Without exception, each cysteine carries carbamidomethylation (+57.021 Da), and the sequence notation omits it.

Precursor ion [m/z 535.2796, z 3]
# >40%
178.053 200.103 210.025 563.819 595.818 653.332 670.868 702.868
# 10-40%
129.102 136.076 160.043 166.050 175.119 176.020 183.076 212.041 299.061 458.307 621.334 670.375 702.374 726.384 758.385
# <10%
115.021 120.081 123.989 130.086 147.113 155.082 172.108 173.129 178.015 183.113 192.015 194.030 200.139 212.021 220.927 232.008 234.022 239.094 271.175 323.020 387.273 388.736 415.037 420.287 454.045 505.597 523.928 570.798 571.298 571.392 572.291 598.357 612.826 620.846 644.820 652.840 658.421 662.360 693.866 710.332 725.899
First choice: AQVN(deam)NRDM(ox)SIAVLR
Confidence in the match: 90%
Calculated mass: 1602.8148 Da
Bond coverage: 8 of 13
Annotated peaks: 172.108 -> a2, 175.119 -> y1, 183.076 -> b2-NH3, 200.103 -> b2, 271.175 -> a3, 387.273 -> y3, 458.307 -> y4, 563.819 -> y10-CH4SO^2+, 571.392 -> y5, 595.818 -> y10^2+, 621.334 -> y11-CH4SO^2+, 644.820 -> y11-NH3^2+, 653.332 -> y11^2+, 658.421 -> y6, 670.868 -> y12-CH4SO^2+, 693.866 -> y12-H2O^2+, 702.868 -> y12^2+, 758.385 -> y13-NH3^2+

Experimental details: Digest: trypsin. The instrument was Q Exactive.